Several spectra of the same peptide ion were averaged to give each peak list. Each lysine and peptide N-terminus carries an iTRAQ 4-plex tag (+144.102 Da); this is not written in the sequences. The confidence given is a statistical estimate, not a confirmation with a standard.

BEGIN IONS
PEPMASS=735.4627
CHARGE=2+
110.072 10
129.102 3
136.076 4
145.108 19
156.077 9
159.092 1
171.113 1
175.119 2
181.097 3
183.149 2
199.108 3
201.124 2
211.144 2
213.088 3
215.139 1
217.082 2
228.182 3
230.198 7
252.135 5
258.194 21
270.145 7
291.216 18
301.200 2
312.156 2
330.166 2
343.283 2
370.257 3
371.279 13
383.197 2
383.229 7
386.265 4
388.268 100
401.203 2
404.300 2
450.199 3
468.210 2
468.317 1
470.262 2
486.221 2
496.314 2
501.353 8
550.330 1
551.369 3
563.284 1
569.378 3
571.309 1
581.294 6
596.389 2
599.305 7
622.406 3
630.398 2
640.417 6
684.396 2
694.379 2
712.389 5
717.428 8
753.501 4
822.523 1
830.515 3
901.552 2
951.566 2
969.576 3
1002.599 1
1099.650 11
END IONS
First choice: LLPTAISEIPK - very high
Modifications: only the fixed ones
Monoisotopic mass: 1468.9109 Da
Share of listed intensity explained: 79%
Bonds covered: 10 of 10
Stretches of unproven order: none
Assigned peaks:
cleaved tag: 145.108
internal-PT-CO: 171.113
internal-PT-H2O: 181.097
internal-LP-CO: 183.149
internal-PT: 199.108
internal-IS: 201.124
internal-LP: 211.144
internal-SE: 217.082
a1: 230.198
internal-PTA-H2O: 252.135
b1: 258.194
internal-PTA: 270.145
y1: 291.216
internal-ISE-H2O: 312.156
internal-ISE: 330.166
a2: 343.283
y2-H2O: 370.257
b2: 371.279
internal-LPTA: 383.229
y2: 388.268
internal-AISE: 401.203
internal-PTAIS: 470.262
y3: 501.353
y9²⁺: 550.330
b4-H2O: 551.369
b4: 569.378
internal-PTAISE: 599.305
b5-H2O: 622.406
y4: 630.398
b5: 640.417
y5: 717.428
b6: 753.501
b7-H2O: 822.523
y6: 830.515
y7: 901.552
b8-H2O: 951.566
b8: 969.576
y8: 1002.599
y9: 1099.650

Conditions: Taxon: Plasmodium falciparum. Tandem mass spectra were obtained by HCD.